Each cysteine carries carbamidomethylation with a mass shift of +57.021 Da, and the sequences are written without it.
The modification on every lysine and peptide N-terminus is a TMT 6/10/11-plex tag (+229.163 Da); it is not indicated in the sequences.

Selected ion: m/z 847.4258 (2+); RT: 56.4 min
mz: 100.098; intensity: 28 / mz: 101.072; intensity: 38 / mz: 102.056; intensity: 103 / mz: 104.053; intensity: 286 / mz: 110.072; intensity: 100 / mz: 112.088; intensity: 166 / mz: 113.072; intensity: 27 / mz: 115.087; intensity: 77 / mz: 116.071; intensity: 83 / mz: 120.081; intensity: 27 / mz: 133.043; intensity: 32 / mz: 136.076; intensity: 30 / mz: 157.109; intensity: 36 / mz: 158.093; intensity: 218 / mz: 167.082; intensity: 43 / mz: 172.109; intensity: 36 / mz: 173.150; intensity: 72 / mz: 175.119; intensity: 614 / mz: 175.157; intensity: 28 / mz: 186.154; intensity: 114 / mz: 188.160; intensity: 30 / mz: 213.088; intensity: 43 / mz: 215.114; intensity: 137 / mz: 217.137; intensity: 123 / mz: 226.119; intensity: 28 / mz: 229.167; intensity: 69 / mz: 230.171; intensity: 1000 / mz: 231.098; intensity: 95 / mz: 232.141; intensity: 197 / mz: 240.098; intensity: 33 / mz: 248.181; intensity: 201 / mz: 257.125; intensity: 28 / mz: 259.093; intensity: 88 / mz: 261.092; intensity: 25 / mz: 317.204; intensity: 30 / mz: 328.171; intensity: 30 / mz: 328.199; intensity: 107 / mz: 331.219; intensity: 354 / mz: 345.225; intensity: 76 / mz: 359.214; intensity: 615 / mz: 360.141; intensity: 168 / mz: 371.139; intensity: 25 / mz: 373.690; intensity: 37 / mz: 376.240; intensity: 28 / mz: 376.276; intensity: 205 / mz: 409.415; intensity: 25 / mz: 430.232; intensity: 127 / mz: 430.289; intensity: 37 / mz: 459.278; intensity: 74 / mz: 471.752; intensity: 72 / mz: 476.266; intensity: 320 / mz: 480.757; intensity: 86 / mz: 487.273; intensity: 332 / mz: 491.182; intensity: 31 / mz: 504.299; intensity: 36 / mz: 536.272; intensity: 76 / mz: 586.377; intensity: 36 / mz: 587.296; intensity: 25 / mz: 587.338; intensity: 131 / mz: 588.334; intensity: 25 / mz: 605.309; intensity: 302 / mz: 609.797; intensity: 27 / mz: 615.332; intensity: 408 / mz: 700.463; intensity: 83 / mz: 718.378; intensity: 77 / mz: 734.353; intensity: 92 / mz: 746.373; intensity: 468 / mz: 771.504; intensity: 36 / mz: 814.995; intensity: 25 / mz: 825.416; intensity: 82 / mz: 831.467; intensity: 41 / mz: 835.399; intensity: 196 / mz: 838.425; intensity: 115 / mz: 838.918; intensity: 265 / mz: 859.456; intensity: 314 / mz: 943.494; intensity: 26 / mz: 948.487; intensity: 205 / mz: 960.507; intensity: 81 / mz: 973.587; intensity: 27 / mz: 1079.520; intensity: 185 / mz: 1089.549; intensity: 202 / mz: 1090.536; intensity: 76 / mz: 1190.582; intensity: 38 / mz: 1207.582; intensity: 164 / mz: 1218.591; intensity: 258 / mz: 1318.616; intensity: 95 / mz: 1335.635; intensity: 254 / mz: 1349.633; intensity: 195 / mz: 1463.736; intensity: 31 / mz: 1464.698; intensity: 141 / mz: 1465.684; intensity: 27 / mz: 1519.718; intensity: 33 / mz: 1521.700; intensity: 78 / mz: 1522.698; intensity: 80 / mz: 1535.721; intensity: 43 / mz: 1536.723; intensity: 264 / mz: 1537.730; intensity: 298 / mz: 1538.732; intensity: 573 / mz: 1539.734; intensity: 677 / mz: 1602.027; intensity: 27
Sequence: EQQMITEEMIGR, probability 99%
Modifications: only the fixed ones; Calculated monoisotopic mass: 1692.8378 Da; Precursor error: -0.4 ppm; Intensity explained: 66%; Cleavages seen: 11 of 11; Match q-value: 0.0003; Source protein: Protein 4.1 (LOC100702839, A0A669D0K5); Taxon: Oreochromis niloticus; Observed mass: 1692.837 Da
Peak assignments: y1 175.119; y2 232.141; y3 345.225; y4 476.266; y5 605.309; y6 734.353; y7 835.399; y8 948.487; y9 1079.520; y10 1207.582; y11 1335.635; b1 359.214; b2 487.273; b3 615.332; b4 746.373; b5 859.456; b6 960.507; b7 1089.549; b8 1218.591; b9 1349.633; y1-H2O 157.109; y1-NH3 158.093; y2-NH3 215.114; y3-NH3 328.199; y5-H2O 587.296; y11-NH3 1318.616; a1 331.219; a2 459.278; a3 587.338; a4 718.378; a5 831.467; precursor-H2O²⁺ 838.425; precursor-NH3²⁺ 838.918; int TE-H2O 213.088; int TE 231.098; int QQ 257.125; int EE 259.093; int EM 261.092; int TEE 360.141; int TEEM 491.182; imm. Q 101.072; imm. E 102.056; imm. M 104.053; imm. R-NH3 112.088; cleaved tag 230.171

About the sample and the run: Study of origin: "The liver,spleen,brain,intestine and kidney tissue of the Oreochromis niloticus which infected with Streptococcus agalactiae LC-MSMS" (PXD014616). The sample is from Oreochromis niloticus niloticus. Sample conditions: fraction: 5. Digestion was done with trypsin. For these measurements the instrument was Q Exactive and fragmentation was done by HCD.